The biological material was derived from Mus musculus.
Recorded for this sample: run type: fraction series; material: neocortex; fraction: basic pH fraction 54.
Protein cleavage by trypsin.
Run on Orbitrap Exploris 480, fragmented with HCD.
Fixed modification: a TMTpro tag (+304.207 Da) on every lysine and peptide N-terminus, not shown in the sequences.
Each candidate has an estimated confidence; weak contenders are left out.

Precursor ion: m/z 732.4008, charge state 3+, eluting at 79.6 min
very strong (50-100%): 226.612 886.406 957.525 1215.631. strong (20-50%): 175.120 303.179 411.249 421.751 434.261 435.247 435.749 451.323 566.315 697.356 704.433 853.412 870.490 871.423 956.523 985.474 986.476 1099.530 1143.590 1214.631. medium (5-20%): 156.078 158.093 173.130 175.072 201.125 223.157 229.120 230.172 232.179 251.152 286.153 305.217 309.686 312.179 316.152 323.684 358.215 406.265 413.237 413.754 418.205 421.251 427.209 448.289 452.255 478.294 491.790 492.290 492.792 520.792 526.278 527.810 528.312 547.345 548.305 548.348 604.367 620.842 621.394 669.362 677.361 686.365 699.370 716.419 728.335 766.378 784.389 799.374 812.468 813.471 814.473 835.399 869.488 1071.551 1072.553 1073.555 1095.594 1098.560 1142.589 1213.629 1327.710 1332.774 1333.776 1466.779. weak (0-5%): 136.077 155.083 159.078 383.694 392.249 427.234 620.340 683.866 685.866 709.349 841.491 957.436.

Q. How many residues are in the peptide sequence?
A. The peptide is 18 residues long.

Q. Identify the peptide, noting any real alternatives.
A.
1) ELGQHLAADSGPGLIEQR (98%)

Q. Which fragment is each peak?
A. 158.09 y1-NH3, 175.12 y1, 286.15 y2-NH3, 303.18 y2, 305.22 cleaved tag, 358.22 y6²⁺, 406.27 a1, 434.26 b1, 435.25 b5²⁺, 491.79 b6²⁺, 547.35 b2, 604.37 b3, 620.34 b9²⁺, 812.47 y7, 841.49 a5, 869.49 b5, 956.52 y9, 1071.55 y10, 1142.59 y11, 1213.63 y12
Probable second peptide in the scan: SSSMSSIDLVSASDDVHR, 3+, precursor 733.04. Ions: 312.18 y2, 411.25 y3, 526.28 y4, 566.32 b3, 697.36 b4, 728.34 y6, 784.39 b5, 799.37 y7, 871.42 b6, 886.41 y8, 985.47 y9, 1098.56 y10, 1099.53 b8